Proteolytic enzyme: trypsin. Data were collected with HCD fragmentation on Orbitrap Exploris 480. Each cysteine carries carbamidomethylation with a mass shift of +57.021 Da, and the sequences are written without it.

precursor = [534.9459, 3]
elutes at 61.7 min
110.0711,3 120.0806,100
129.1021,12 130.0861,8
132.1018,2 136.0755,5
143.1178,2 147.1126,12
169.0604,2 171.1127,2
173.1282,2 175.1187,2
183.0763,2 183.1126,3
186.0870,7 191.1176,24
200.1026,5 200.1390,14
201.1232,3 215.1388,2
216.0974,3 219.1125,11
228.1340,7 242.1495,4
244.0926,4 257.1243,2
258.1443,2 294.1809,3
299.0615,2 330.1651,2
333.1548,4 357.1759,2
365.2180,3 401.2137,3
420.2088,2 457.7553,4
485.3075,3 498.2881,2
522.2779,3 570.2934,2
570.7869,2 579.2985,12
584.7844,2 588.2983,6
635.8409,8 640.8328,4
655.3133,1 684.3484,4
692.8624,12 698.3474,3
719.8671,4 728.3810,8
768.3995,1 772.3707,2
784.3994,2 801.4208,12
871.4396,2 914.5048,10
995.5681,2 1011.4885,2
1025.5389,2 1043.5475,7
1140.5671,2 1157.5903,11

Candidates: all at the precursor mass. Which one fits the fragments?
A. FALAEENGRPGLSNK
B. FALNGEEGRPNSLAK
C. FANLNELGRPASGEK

Answer C: FANLNELGRPASGEK.

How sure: confident
Assigned peaks: 147.1126 is y1; 420.2088 is y4; 588.2983 is y6; 801.4208 is y8; 401.2137 is y8²⁺; 914.5048 is y9; 457.7553 is y9²⁺; 1043.5475 is y10; 522.2779 is y10²⁺; 1157.5903 is y11; 579.2985 is y11²⁺; 692.8624 is y13²⁺; 728.3810 is y14²⁺; 219.1125 is b2; 333.1548 is b3; 129.1021 is y1-H2O; 130.0861 is y1-NH3; 258.1443 is y2-H2O; 570.2934 is y6-H2O; 1025.5389 is y10-H2O; 1140.5671 is y11-NH3; 570.7869 is y11-NH3²⁺; 684.3484 is y13-NH3²⁺; 784.3994 is b7-H2O; 191.1176 is a2; 143.1178 is LG-CO internal; 171.1127 is LG internal; 186.0870 is AN internal; 200.1390 is NL-CO internal; 216.0974 is ASG internal; 228.1340 is NL internal; 244.0926 is NE internal; 357.1759 is LNE internal; 120.0806 is immonium F